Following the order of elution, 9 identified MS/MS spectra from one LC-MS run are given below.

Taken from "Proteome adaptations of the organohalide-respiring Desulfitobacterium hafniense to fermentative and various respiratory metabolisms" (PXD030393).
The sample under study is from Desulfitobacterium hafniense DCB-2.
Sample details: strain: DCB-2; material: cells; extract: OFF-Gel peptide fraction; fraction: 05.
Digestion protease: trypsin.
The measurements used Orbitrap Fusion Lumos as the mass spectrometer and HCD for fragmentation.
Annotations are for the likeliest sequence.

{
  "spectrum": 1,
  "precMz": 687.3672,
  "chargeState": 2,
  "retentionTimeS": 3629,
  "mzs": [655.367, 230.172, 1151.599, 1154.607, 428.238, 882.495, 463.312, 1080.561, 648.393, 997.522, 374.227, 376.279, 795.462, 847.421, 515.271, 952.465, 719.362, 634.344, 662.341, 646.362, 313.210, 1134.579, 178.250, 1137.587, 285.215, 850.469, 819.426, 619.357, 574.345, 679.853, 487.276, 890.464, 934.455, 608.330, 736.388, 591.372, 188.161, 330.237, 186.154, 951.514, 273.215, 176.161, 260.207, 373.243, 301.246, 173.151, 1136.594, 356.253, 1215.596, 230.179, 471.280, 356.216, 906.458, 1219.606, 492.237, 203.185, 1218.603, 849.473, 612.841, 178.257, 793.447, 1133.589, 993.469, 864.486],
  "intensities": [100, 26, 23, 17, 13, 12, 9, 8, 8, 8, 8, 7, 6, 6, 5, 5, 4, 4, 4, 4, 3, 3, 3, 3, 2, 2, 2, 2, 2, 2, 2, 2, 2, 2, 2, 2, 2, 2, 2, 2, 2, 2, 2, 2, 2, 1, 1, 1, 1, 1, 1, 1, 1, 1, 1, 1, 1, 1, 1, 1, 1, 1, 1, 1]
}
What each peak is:
  230.172 cleaved tag
  376.279 y1+
  428.238 b2-CH4SO+
  463.312 y2+
  492.237 b2+
  515.271 b3-CH4SO+
  574.345 y3-NH3+
  591.372 y3+
  648.393 y4+
  655.367 precursor-CH4SO++
  662.341 b4-CH4SO+
  719.362 b5-CH4SO+
  795.462 y5+
  847.421 b6-CH4SO+
  864.486 y6-H2O+
  882.495 y6+
  934.455 b7-CH4SO+
  997.522 y7+
Candidate peptides:
1) [TMT6plex]-M[Oxidation]DSFGQSK[TMT6plex] (firm, 99%)
Calculated monoisotopic mass: 1372.7062 Da | Species: Desulfitobacterium hafniense | Precursor neutral mass: 1372.720 Da | Order not shown by the fragments: none

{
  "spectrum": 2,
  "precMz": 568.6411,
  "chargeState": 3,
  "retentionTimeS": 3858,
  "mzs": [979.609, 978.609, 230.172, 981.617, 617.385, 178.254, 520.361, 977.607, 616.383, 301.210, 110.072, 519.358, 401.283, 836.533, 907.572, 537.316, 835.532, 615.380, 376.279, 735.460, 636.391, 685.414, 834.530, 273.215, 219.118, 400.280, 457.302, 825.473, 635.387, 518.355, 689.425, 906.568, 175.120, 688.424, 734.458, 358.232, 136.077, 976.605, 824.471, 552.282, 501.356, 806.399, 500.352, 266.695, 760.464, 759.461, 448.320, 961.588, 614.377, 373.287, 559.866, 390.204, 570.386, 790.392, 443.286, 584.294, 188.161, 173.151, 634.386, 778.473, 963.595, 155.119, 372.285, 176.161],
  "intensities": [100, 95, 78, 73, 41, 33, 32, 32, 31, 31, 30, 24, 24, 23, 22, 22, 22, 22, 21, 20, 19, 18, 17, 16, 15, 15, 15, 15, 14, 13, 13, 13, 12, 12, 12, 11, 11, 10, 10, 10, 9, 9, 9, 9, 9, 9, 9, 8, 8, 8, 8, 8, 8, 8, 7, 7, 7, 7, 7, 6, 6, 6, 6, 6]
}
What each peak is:
  110.072 Imm-H
  230.172 cleaved tag
  358.232 b1+
  457.302 b2+
  552.282 y4+
  570.386 b3+
  685.414 b4+
  790.392 y6+
Candidate peptides:
1) [TMT6plex]-QVIDTQTHTFRE (good, 90%)
Calculated monoisotopic mass: 1702.8841 Da | Species: Desulfitobacterium hafniense | Precursor neutral mass: 1702.901 Da | Order not shown by the fragments: T5-Q6, T7-H8, T9-E12

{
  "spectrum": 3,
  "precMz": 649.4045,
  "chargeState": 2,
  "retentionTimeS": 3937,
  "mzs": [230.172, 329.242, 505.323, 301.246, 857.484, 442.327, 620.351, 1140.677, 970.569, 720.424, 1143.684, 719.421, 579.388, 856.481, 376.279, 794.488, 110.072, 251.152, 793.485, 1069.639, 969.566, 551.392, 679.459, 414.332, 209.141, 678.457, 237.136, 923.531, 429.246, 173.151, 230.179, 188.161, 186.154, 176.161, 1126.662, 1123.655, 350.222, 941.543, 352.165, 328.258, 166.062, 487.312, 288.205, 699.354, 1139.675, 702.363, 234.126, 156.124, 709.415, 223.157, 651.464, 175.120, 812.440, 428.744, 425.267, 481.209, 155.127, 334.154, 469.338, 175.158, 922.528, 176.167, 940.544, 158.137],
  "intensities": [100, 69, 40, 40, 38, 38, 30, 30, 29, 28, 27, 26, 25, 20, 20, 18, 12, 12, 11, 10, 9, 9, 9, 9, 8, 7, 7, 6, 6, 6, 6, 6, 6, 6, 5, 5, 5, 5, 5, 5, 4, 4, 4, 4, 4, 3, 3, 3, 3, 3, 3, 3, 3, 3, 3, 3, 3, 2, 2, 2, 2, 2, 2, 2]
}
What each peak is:
  110.072 Imm-H
  209.141 int(HV-CO)
  223.157 int(IH-CO)
  230.172 cleaved tag
  237.136 int(HV)
  251.152 int(IH)
  301.246 a1+
  329.242 b1+
  350.222 int(IHV)
  352.165 int(HVD)
  376.279 y1+
  414.332 a2+
  428.744 y5++
  442.327 b2+
  481.209 int(HVDE)
  487.312 y2-H2O+
  505.323 y2+
  551.392 a3+
  579.388 b3+
  620.351 y3+
  678.457 b4+
  719.421 y4+
  793.485 b5+
  856.481 y5+
  922.528 b6+
  969.566 y6+
Candidate peptides:
1) [TMT6plex]-VIHVDEK[TMT6plex] (firm, 99%)
Calculated monoisotopic mass: 1296.7807 Da | Species: Desulfitobacterium hafniense | Precursor neutral mass: 1296.794 Da | Order not shown by the fragments: none

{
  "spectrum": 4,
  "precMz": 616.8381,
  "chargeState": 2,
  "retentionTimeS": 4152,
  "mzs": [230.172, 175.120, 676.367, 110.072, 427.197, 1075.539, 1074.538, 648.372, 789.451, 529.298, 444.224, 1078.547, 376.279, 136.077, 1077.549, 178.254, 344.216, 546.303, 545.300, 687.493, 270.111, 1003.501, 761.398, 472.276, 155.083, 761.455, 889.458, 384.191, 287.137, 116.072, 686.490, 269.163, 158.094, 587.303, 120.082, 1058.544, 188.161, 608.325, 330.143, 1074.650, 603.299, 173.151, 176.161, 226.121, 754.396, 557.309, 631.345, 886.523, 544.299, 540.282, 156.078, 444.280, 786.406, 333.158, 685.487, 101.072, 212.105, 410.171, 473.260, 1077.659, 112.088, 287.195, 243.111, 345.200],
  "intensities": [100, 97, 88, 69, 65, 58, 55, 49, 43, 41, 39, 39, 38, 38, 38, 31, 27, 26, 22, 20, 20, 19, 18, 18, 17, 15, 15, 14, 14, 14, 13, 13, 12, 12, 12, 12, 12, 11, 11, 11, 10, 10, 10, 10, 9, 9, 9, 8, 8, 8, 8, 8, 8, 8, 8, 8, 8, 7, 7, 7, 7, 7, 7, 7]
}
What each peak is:
  101.072 Imm-Q
  112.088 Imm-R-NH3
  120.082 Imm-F
  158.094 y1-NH3+
  175.120 y1+
  230.172 cleaved tag
  270.111 int(PGD)
  330.143 y3-NH3+
  333.158 int(QGF)
  344.216 b1+
  427.197 y4-NH3+
  444.224 y4+
  444.280 a2+
  472.276 b2+
  529.298 b3+
  540.282 y5-NH3+
  557.309 y5+
  608.325 precursor-NH3++
  648.372 a4+
  676.367 b4+
  761.398 y7+
  761.455 a5+
  789.451 b5+
  889.458 y8+
Candidate peptides:
1) [TMT6plex]-NQGFLPGDR (firm, 99%)
Calculated monoisotopic mass: 1231.6512 Da | Species: Desulfitobacterium hafniense | Precursor neutral mass: 1231.662 Da | Order not shown by the fragments: P6-D8

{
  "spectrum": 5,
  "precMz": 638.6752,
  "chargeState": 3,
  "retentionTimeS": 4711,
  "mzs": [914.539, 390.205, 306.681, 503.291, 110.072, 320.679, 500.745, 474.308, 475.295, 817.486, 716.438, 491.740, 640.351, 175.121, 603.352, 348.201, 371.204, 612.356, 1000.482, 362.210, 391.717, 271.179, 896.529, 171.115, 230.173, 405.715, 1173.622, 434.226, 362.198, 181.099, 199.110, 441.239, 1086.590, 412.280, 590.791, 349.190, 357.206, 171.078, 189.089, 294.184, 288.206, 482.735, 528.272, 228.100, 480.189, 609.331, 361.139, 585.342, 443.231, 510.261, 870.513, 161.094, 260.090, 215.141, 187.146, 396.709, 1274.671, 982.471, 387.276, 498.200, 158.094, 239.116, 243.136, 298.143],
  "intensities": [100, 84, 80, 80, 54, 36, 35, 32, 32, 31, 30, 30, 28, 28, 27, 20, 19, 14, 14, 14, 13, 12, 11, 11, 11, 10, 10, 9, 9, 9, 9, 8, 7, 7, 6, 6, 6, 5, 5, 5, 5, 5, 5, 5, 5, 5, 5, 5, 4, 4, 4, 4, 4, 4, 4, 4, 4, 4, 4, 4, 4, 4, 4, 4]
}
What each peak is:
  110.072 Imm-H
  158.094 y1-NH3+
  161.094 int(TS-CO)
  171.078 int(TS-H2O)
  171.115 int(PT-CO)
  175.121 y1+
  181.099 int(PT-H2O)
  187.146 int(TL-CO)
  189.089 int(TS)
  199.110 int(PT)
  215.141 int(TL)
  230.173 cleaved tag
  239.116 int(HT)
  243.136 int(LE)
  260.090 int(SGD)
  271.179 y2-NH3+
  288.206 y2+
  320.679 b3++
  361.139 int(TSGD)
  362.198 b4-H2O++
  362.210 a1+
  371.204 b4++
  387.276 y3+
  390.205 b1+
  405.715 b5-H2O++
  434.226 b6-H2O++
  441.239 int(PTLE)
  443.231 b6++
  474.308 y4+
  475.295 a2+
  491.740 b7-H2O++
  500.745 b7++
  503.291 b2+
  528.272 int(PTLES)
  585.342 y5-H2O+
  590.791 b9-H2O++
  603.352 y5+
  612.356 a3+
  640.351 b3+
  716.438 y6+
  817.486 y7+
  896.529 y8-H2O+
  914.539 y8+
  982.471 b7-H2O+
  1000.482 b7+
  1086.590 y10+
  1173.622 y11+
  1274.671 y12+
Candidate peptides:
1) [TMT6plex]-C[Carbamidomethyl]IHTSGDPTLESVIR (firm, 99%)
Calculated monoisotopic mass: 1912.9880 Da | Species: Desulfitobacterium hafniense | Precursor neutral mass: 1913.004 Da | Order not shown by the fragments: none

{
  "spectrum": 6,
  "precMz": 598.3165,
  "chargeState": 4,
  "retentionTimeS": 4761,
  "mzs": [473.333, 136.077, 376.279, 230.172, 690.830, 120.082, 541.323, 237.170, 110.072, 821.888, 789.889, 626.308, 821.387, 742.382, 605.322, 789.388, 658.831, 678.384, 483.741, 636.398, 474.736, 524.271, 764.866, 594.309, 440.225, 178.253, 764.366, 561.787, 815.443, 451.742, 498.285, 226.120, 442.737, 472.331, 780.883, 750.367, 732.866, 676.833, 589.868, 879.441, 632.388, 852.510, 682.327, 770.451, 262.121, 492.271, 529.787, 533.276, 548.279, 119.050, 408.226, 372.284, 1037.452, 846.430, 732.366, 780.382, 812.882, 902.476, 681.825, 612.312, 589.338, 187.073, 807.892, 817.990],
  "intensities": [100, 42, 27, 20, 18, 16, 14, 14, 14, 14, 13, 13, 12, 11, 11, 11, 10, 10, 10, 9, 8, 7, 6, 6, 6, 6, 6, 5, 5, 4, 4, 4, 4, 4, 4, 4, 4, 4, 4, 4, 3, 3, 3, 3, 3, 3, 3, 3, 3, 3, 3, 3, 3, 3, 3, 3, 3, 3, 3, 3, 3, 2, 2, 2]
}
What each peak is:
  110.072 Imm-H
  120.082 Imm-F
  136.077 Imm-Y
  187.073 int(GE)
  230.172 cleaved tag
  237.170 y2++
  262.121 int(FN)
  376.279 y1+
  440.225 b5++
  473.333 y2+
  474.736 b6-H2O++
  483.741 b6++
  524.271 b7-H2O++
  533.276 b7++
  541.323 b3-CH4SO+
  561.787 b8++
  605.322 b3+
  626.308 b9++
  636.398 y3+
  678.384 b4-CH4SO+
  681.825 b10-H2O++
  682.327 b10-H2O++ 13C
  690.830 b10++
  742.382 b4+
  764.366 b11++
  764.866 b11++ 13C
  812.882 b12-NH3++
  815.443 b5-CH4SO+
  821.387 b12++
  821.888 b12++ 13C
  879.441 b5+
  902.476 b6-CH4SO+
Candidate peptides:
1) [TMT6plex]-M[Oxidation]IDHHSVGEEFNLYPK[TMT6plex] (firm, 99%)
Calculated monoisotopic mass: 2389.2142 Da | Species: Desulfitobacterium hafniense | Precursor neutral mass: 2389.237 Da | Order not shown by the fragments: M1-D3

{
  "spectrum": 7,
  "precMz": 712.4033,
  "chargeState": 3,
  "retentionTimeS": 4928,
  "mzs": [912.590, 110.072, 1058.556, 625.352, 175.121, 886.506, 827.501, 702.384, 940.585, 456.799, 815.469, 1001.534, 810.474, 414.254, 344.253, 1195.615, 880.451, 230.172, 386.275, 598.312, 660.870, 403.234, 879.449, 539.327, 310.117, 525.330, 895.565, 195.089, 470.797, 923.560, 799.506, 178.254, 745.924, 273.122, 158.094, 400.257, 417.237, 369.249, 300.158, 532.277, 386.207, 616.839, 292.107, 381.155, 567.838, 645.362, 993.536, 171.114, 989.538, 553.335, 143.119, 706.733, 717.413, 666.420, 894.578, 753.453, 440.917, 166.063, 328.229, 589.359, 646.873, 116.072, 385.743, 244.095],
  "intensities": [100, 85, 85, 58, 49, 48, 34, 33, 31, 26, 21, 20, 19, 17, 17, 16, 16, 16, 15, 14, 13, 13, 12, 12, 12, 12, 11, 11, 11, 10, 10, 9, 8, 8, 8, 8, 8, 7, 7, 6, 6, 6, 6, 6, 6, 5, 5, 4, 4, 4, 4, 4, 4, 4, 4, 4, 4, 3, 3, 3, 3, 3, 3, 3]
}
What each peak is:
  110.072 Imm-H
  143.119 int(GI-CO)
  158.094 y1-NH3+
  171.114 int(GI)
  175.121 y1+
  195.089 int(HG)
  230.172 cleaved tag
  244.095 int(GDA)
  273.122 y2-NH3+
  300.158 int(DAL)
  310.117 int(HGD)
  381.155 int(HGDA)
  385.743 b5++
  386.207 y3-NH3+
  386.275 b1+
  403.234 y3+
  414.254 b6++
  470.797 b7++
  532.277 y4+
  539.327 b8++
  553.335 b3-NH3+
  567.838 b9++
  598.312 y11++
  616.839 b10-NH3++
  625.352 b10++
  645.362 y5+
  660.870 b11++
  666.420 b4-NH3+
  702.384 y6+
  706.733 precursor-NH3+++
  717.413 b12++
  745.924 b13++
  753.453 b5-NH3+
  799.506 a6+
  810.474 b6-NH3+
  815.469 y7+
  827.501 b6+
  886.506 y8+
  912.590 a7+
  923.560 b7-NH3+
  940.585 b7+
  1001.534 y9+
  1058.556 y10+
  1195.615 y11+
Candidate peptides:
1) [TMT6plex]-RPSLSGIHGDALGLELDR (firm, 99%)
Calculated monoisotopic mass: 2134.1698 Da | Species: Desulfitobacterium hafniense | Precursor neutral mass: 2134.188 Da | Order not shown by the fragments: P2-S5, L16-D17

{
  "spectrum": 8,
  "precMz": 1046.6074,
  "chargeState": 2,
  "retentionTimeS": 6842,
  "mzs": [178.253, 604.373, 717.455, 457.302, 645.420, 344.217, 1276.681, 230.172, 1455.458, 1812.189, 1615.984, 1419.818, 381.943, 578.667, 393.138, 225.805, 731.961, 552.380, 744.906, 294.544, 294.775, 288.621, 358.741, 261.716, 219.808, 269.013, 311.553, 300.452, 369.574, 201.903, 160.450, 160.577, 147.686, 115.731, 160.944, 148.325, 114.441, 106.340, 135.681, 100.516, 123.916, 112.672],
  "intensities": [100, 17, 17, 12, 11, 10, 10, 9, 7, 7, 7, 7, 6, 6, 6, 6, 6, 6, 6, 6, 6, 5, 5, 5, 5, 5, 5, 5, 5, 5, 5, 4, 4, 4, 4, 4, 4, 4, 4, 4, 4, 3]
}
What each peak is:
  230.172 cleaved tag
  344.217 b1+
  457.302 b2+
  604.373 b3+
  645.420 y4+
  717.455 b4+
  1276.681 y10+
Candidate peptides:
1) [TMT6plex]-NIFLVPFGQDSPATK[TMT6plex] (good, 90%)
Calculated monoisotopic mass: 2091.1770 Da | Species: Desulfitobacterium hafniense | Precursor neutral mass: 2091.200 Da | Order not shown by the fragments: P6-S11, P12-K15

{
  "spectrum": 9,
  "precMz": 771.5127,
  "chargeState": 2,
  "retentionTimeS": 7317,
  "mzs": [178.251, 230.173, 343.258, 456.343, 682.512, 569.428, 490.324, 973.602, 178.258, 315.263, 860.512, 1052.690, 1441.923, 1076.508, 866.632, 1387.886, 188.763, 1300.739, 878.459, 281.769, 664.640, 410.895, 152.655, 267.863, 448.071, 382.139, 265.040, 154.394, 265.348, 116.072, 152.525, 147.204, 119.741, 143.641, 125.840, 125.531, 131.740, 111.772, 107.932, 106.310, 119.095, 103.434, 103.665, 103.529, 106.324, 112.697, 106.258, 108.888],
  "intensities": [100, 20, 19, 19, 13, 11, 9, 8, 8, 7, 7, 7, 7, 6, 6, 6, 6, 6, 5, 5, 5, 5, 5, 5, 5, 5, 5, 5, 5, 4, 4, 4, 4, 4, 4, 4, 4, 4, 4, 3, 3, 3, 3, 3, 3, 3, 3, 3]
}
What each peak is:
  230.173 cleaved tag
  315.263 a1+
  343.258 b1+
  456.343 b2+
  490.324 y2+
  569.428 b3+
  682.512 b4+
  860.512 y6+
  866.632 b6+
  973.602 y7+
  1052.690 b8+
Candidate peptides:
1) [TMT6plex]-LLLLALADNK[TMT6plex] (firm, 99%)
Calculated monoisotopic mass: 1540.9958 Da | Species: Desulfitobacterium hafniense | Precursor neutral mass: 1541.011 Da | Order not shown by the fragments: A5-L6, A7-D8, N9-K10